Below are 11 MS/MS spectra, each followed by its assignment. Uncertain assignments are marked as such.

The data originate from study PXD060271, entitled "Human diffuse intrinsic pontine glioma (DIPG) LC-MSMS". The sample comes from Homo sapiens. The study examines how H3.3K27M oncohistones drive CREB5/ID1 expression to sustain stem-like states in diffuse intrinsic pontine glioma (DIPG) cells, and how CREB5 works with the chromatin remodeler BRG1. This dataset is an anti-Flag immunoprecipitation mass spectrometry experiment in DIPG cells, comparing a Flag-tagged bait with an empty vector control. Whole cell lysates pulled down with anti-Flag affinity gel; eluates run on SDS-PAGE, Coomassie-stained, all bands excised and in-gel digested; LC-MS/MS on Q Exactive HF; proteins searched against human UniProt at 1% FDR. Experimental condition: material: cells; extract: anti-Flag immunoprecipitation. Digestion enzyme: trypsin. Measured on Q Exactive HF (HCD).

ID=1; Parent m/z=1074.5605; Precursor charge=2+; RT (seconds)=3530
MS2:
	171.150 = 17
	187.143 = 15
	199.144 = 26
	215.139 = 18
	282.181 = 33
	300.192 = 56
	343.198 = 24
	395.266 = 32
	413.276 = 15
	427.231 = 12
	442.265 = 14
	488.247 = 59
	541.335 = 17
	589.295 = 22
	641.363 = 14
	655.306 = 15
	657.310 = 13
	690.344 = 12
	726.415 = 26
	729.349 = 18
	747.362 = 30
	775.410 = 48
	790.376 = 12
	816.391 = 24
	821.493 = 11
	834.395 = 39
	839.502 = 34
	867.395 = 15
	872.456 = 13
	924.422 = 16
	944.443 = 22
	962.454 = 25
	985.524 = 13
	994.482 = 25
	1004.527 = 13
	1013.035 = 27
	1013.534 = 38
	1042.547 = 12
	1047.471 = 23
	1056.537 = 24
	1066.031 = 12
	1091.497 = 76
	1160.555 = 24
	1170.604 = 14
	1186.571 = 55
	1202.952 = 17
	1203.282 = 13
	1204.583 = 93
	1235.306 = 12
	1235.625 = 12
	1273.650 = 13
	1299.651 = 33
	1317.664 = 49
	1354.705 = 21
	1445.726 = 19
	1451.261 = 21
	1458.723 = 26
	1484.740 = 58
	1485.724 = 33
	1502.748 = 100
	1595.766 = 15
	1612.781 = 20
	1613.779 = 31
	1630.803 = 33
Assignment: VVTLQGQIIEQSGTM[+57.0215]TGGGSK
Estimated probability: 0.25
Other candidates: VVTLQGQIIE[+57.0215]QSGTMTGGGSK, probability 0.15; another sequence or form, probability 0.60
These differ only in where the modification sits.
Annotated peaks (best match):
488.247 y6-H2O
300.192 b3
839.502 b8
282.181 b3-H2O
395.266 b4-H2O
199.144 b2
726.415 b7
343.198 int. TLQ
541.335 b5
171.150 a2
655.306 y13++
413.276 b4
442.265 int. VTLQ
1066.031 parent-NH3++
427.231 int. LQGQ
821.493 b8-H2O

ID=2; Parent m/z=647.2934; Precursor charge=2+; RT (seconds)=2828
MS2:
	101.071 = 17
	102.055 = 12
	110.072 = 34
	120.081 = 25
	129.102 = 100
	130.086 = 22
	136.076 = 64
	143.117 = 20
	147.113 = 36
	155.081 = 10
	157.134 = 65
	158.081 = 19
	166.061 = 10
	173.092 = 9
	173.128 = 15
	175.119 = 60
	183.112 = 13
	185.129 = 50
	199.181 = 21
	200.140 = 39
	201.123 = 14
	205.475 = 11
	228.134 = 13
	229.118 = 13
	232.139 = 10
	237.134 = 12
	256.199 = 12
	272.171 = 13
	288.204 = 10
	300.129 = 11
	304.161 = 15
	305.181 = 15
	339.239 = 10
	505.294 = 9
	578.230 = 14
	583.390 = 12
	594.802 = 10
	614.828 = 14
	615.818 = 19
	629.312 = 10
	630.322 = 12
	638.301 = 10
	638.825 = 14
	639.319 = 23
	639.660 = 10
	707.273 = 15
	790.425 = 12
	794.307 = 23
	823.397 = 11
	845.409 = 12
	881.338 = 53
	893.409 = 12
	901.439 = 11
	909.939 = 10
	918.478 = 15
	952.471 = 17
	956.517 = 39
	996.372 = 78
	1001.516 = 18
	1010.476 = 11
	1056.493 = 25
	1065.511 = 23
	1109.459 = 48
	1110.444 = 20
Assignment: unassigned

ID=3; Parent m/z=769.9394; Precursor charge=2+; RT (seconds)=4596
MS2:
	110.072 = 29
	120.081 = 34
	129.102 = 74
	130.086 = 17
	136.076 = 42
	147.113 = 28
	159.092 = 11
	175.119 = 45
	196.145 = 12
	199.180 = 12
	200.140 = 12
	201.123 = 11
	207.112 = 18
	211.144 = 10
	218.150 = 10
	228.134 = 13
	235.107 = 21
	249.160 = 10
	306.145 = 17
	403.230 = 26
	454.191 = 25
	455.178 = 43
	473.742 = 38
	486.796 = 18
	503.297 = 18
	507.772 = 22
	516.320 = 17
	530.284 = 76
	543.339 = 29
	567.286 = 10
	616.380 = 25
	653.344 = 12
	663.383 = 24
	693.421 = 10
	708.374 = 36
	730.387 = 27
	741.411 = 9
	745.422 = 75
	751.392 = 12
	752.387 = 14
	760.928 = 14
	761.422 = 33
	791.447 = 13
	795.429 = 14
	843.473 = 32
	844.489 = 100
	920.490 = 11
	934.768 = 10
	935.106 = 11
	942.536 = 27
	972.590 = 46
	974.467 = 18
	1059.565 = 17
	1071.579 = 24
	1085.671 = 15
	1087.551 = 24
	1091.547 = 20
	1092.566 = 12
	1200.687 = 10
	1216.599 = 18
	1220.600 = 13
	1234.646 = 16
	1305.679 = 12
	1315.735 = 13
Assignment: QLD[-18.0106]DLKVELSQLR
Estimated probability: 0.35
Other candidates: another sequence or form, probability 0.65
Annotated peaks:
844.489 y7
745.422 y6
972.590 y8
175.119 y1
761.422 parent-NH3++
543.339 y9++
454.191 b4
616.380 y5
503.297 y4
486.796 y8++
1234.646 b11-NH3
1085.671 y9
760.928 parent-H2O++
1200.687 y10

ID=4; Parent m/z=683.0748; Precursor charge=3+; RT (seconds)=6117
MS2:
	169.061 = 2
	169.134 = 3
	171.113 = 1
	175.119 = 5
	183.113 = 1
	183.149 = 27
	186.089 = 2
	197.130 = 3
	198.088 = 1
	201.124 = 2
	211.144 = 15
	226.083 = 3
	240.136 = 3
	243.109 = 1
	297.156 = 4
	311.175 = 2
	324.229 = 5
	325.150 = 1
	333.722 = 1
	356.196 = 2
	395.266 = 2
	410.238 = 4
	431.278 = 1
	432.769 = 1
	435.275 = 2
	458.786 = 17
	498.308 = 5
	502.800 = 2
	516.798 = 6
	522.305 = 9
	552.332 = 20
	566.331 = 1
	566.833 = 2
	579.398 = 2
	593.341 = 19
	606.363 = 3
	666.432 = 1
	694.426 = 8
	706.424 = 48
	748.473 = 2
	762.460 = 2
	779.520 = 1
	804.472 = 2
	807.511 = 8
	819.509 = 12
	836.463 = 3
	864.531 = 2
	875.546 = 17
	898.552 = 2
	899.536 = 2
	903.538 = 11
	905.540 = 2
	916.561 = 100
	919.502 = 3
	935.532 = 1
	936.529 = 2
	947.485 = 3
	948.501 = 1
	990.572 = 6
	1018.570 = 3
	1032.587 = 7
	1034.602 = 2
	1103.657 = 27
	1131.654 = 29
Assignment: IDLRPVLGE[-18.0106]GVPILASFLR
Estimated probability: 0.90
Other candidates: n/a
Annotated peaks:
916.561 y8
706.424 y6
1131.654 b11
183.149 int. PI-CO
1103.657 a11
593.341 y5
458.786 y8++
211.144 int. PI
819.509 y7
522.305 y4
694.426 b6
807.511 b7
1032.587 b10
516.798 b10++
324.229 int. PIL
175.119 y1
498.308 b4
169.134 int. PV-CO
226.083 int. GE[-18.0106]G
197.130 int. PV
864.531 b8
899.536 y8-NH3
898.552 y8-H2O
169.061 int. GE[-18.0106]
201.124 a2
395.266 int. PILA
435.275 y3
566.833 b11++ isotope
566.331 b11++
432.769 b8++
666.432 a6
171.113 int. LG
779.520 a7
325.150 int. GE[-18.0106]GV

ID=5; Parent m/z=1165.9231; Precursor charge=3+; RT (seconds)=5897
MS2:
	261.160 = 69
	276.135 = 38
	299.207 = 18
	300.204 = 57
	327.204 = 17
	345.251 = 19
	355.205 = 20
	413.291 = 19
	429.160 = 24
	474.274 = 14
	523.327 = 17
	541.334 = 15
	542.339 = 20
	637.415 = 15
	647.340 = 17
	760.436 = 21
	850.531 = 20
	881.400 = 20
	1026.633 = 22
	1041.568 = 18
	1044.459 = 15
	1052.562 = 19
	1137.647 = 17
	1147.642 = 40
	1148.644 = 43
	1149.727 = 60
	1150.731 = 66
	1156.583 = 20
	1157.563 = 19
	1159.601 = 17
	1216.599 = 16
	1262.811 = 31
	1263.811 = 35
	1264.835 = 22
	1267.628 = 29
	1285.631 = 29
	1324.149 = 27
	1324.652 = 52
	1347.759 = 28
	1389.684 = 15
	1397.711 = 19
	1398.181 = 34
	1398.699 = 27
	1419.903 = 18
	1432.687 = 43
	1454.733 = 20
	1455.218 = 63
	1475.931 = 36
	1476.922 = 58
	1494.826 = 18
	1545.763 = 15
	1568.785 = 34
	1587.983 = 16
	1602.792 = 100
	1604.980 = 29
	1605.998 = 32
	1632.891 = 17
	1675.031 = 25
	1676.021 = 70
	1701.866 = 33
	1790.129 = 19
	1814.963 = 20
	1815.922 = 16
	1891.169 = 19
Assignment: LFVGGLNFNTDEQ[+0.9840]ALEDHFSSFGPISEVVVVK
Estimated probability: 0.25
Other candidates: LFVGGLNFN[+0.9840]TDEQALEDHFSSFGPISEVVVVK, probability 0.25; another sequence or form, probability 0.50
These differ only in where the modification sits.
Annotated peaks (best match):
1602.792 b15-H2O
261.160 b2
1455.218 y26++
1324.652 y24++
1398.181 y25++
1568.785 y29++
1267.628 y23++
1347.759 y13
1026.633 y10
345.251 y3
1494.826 y14
1159.601 y21++
327.204 int. VGGL
1389.684 y25-NH3++
474.274 b5

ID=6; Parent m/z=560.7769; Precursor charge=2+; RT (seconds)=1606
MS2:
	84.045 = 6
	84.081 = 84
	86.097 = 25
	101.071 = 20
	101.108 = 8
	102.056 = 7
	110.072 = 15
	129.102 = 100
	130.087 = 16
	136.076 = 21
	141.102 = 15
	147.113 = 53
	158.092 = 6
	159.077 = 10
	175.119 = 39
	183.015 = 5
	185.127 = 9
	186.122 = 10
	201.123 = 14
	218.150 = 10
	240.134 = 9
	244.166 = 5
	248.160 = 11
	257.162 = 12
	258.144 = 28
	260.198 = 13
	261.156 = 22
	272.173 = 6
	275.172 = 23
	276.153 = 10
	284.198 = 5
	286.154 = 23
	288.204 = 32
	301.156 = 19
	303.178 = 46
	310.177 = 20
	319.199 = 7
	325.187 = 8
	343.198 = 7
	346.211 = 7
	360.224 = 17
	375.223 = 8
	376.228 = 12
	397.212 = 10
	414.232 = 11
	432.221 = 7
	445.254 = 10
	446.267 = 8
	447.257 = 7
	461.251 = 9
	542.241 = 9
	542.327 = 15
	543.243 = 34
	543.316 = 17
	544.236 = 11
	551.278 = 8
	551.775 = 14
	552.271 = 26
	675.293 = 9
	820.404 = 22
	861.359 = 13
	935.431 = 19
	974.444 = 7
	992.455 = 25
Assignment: KGDSSAEE[+57.0215]LK
Estimated probability: 0.75
Other candidates: another sequence or form, probability 0.25
Annotated peaks:
129.102 y1-H2O
84.081 immonium K-NH3
147.113 y1
552.271 parent-NH3++
992.455 y9
86.097 immonium L/I
820.404 y7
935.431 y8
130.087 y1-NH3
551.775 parent-H2O++
861.359 b8
260.198 y2
186.122 b2
675.293 b7
446.267 y3
101.108 a1
974.444 b9
102.056 immonium E
84.045 immonium E-H2O

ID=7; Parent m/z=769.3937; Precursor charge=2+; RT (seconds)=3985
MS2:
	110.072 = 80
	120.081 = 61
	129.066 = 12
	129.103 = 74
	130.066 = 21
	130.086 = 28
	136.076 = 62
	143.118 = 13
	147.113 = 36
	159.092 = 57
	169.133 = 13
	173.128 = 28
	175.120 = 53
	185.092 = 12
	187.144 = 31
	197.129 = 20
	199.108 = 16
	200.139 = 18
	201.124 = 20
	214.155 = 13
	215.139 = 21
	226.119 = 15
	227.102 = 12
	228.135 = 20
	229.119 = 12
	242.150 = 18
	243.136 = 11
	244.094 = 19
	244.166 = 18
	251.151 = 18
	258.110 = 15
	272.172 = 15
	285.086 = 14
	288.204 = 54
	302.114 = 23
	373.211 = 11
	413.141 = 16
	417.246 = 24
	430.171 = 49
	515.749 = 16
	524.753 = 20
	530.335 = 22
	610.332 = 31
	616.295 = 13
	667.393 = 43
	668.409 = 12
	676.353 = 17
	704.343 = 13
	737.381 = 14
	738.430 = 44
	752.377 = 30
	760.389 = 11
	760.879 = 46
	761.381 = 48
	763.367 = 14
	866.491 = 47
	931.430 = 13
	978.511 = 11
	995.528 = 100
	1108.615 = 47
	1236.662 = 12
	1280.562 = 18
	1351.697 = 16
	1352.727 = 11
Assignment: WDQIEQAHLELR
Estimated probability: 0.99
Other candidates: n/a
Annotated peaks:
995.528 y8
110.072 immonium H
159.092 immonium W
288.204 y2
175.120 y1
430.171 b3
761.381 parent-NH3++ isotope
866.491 y7
1108.615 y9
760.879 parent-NH3++
738.430 y6
667.393 y5
610.332 y10-NH3++
417.246 y3
302.114 b2
530.335 y4
215.139 int. IE-CO
244.094 int. DQ
242.150 int. QI
251.151 int. HL
676.353 y11++
413.141 b3-NH3
1351.697 y11
258.110 int. EQ
214.155 int. QI-CO
1236.662 y10
760.389 parent-H2O++
978.511 y8-NH3
243.136 int. IE

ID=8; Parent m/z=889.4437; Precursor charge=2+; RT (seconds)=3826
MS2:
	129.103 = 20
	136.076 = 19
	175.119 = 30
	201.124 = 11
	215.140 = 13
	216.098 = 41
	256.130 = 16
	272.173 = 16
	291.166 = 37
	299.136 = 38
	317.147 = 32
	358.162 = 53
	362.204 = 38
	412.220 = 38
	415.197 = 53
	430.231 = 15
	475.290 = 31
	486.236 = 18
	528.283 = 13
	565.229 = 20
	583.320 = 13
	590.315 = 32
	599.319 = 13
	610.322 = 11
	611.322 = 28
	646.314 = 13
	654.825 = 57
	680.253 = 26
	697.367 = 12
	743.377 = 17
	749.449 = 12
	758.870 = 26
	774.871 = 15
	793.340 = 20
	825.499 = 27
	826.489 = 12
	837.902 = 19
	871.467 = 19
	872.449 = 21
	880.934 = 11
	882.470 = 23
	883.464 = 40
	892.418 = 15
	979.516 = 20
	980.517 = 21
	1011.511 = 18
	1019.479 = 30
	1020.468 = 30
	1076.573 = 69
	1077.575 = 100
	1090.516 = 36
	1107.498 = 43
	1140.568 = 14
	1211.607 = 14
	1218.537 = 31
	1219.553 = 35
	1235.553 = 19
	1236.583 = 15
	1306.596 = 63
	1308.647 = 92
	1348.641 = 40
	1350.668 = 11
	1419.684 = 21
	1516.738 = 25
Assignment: SQTIIQSGAVIDC[+57.0215]E[+14.0157]DK
Estimated probability: 0.45
Other candidates: SQTIIQSGAVIDC[+57.0215]ED[+14.0157]K, probability 0.40
These differ only in where the modification sits.
Annotated peaks (best match):
1107.498 y10
216.098 b2
1348.641 y12
299.136 b3-H2O
412.220 b4-H2O
317.147 b3
1218.537 y11-NH3
1020.468 y9
680.253 y5
1516.738 b14
565.229 y4
793.340 y6
129.103 y1-H2O
1235.553 y11
892.418 y7
430.231 b4

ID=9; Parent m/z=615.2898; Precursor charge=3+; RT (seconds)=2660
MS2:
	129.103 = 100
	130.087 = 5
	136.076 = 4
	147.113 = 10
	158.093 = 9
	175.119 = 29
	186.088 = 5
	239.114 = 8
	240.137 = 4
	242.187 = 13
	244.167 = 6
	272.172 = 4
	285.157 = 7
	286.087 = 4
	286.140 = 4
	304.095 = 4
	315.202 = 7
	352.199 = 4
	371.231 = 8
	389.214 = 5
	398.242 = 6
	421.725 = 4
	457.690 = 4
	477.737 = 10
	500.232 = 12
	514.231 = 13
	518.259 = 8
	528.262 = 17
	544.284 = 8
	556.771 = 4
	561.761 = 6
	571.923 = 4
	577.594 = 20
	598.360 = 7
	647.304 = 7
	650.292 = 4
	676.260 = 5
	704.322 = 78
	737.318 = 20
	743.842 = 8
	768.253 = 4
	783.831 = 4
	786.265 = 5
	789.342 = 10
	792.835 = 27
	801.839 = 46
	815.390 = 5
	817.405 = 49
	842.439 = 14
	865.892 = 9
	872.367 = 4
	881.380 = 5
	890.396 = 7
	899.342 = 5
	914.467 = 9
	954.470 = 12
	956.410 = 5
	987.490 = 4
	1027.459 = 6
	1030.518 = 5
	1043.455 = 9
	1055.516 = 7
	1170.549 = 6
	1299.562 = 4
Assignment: LKEC[+71.0371]EDTHLGEEVDR
Estimated probability: 0.90
Other candidates: n/a
Annotated peaks:
704.322 y6
817.405 y7
801.839 y13++
175.119 y1
792.835 y13-H2O++
577.594 y14+++
737.318 y12++
528.262 y9++
514.231 b8++
242.187 b2
954.470 y8
789.342 b6
477.737 y8++
865.892 y14++
158.093 y1-NH3
371.231 b3
518.259 y4
239.114 int. TH
1055.516 y9
647.304 y5
890.396 b7
1170.549 y10
561.761 b9-H2O++
1027.459 b8
389.214 y3
650.292 y11++
286.087 int. EC[+71.0371]-H2O
304.095 int. EC[+71.0371]
352.199 int. THL

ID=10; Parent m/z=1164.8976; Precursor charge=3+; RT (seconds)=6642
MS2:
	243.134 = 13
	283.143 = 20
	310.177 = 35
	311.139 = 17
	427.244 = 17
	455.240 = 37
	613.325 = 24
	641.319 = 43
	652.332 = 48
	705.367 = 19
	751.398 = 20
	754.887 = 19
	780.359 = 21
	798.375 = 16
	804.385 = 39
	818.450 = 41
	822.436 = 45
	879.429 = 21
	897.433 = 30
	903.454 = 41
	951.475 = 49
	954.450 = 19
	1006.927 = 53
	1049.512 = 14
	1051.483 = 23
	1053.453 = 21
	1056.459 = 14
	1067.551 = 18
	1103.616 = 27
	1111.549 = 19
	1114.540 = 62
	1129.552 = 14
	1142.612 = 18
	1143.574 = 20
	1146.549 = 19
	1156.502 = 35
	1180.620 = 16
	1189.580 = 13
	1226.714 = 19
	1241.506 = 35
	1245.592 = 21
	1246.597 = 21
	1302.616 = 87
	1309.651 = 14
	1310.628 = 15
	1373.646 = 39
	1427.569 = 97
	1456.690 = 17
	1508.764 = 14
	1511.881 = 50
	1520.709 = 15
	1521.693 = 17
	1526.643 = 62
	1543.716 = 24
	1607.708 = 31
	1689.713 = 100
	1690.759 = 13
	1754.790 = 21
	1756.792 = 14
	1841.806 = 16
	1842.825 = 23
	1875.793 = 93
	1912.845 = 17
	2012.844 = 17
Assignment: YFTESGLVGLLEQAAASFSM[+15.9949]AGMYEAVNEVYK isolated at M+1
Estimated probability: 0.99
Other candidates: n/a
Annotated peaks:
1302.616 y11
1114.540 y9
951.475 y8
652.332 y5
822.436 y7
1373.646 y12
310.177 y2
1156.502 y21++
1607.708 y14
897.433 b8
1543.716 y14-CH4SO
1842.825 y16 isotope
1754.790 y15
1246.597 y10 isotope
780.359 b7-H2O
879.429 b8-H2O
1245.592 y10
751.398 y6
283.143 a2
954.450 b9
1067.551 b10
311.139 b2
1912.845 y17
1180.620 b11
1841.806 y16
798.375 b7
1049.512 b10-H2O
1508.764 b14
1309.651 b12

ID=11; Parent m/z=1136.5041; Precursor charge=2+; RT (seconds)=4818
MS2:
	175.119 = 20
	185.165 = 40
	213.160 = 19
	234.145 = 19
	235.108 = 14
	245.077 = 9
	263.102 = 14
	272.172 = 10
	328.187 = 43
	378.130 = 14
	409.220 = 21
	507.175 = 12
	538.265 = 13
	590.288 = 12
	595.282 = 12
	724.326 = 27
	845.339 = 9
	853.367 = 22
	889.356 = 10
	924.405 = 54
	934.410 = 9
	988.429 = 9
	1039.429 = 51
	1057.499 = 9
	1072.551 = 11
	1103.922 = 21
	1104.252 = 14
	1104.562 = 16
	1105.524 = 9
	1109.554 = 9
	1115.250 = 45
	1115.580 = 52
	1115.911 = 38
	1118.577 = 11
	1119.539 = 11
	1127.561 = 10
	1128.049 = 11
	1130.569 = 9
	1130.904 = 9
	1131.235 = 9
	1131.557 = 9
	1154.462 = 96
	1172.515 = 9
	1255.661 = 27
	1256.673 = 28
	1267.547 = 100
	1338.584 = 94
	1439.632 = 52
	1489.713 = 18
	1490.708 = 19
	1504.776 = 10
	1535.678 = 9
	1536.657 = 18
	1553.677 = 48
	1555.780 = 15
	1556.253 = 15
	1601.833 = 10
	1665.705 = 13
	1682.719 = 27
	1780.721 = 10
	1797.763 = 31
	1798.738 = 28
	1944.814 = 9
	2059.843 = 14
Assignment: VIDFDENTALDDAEEE[+57.0215]SFR
Estimated probability: 0.35
Other candidates: VIDFDENTALDDAEE[+57.0215]ESFR, probability 0.35; another sequence or form, probability 0.30
These differ only in where the modification sits.
Annotated peaks (best match):
1267.547 y10
1154.462 y9
1338.584 y11
924.405 y7
1439.632 y12
1039.429 y8
1553.677 y13
328.187 b3
185.165 a2
724.326 y5
1682.719 y14
853.367 y6
409.220 y3
175.119 y1
213.160 b2
1536.657 y13-NH3
2059.843 y17
378.130 int. DFD
235.108 int. SF
263.102 int. DF
1665.705 y14-NH3
595.282 y4
507.175 int. DFDE
590.288 b5
1780.721 y15-NH3
1944.814 y16
934.410 b8
988.429 b9-NH3
245.077 int. DE